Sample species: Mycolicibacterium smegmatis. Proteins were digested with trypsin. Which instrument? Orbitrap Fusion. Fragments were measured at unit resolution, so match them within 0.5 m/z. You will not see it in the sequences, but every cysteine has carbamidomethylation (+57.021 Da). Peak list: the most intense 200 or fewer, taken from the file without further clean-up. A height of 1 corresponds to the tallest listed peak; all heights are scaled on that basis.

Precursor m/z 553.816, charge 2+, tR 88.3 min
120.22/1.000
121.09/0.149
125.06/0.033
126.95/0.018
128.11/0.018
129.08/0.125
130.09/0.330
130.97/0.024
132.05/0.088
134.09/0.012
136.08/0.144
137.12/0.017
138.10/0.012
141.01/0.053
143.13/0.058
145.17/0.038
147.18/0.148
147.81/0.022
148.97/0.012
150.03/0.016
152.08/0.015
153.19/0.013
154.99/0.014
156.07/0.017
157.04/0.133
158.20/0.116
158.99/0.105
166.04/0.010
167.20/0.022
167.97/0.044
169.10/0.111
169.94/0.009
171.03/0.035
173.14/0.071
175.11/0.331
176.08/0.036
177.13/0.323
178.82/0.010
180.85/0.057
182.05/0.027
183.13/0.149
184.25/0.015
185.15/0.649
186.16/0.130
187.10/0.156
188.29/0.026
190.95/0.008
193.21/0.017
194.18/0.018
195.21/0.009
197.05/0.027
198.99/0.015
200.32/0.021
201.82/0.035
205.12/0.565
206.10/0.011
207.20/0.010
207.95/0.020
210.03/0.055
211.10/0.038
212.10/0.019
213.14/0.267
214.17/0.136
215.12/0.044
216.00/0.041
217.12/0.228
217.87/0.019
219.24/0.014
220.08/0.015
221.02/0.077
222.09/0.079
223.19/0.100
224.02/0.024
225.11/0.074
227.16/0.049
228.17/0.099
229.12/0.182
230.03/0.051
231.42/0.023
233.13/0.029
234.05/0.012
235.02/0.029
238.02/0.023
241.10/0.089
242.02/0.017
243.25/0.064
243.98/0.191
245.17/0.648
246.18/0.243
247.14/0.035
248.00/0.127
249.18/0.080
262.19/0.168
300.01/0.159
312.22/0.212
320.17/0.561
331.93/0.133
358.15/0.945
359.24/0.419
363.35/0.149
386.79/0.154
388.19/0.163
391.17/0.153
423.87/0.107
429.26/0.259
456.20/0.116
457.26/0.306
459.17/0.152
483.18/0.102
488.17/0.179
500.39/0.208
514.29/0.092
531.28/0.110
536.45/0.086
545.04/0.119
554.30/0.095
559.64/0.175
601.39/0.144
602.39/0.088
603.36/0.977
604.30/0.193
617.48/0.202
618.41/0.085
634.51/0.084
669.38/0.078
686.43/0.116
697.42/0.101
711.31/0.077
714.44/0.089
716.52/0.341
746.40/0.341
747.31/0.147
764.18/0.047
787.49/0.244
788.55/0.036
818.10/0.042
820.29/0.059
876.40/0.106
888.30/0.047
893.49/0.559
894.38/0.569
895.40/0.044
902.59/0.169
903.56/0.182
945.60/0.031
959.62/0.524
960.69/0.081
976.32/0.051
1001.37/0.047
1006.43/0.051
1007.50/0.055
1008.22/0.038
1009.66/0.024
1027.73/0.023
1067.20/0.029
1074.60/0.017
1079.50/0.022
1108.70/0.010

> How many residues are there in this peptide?
Residues: 10.

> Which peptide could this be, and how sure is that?
1) FGDALPFLVK, 0.99

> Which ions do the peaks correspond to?
mz,ion
129.08,y1-H2O
130.09,y1-NH3
147.18,y1
177.13,a2
187.10,b2-H2O
205.12,b2
228.17,y2-H2O
229.12,y2-NH3
246.18,y2
320.17,b3
391.17,b4
545.04,prec-H2O^2
601.39,b6
603.36,y5
604.30,y5 isotope
716.52,y6
787.49,y7
788.55,y7 isotope
902.59,y8
959.62,y9
960.69,y9 isotope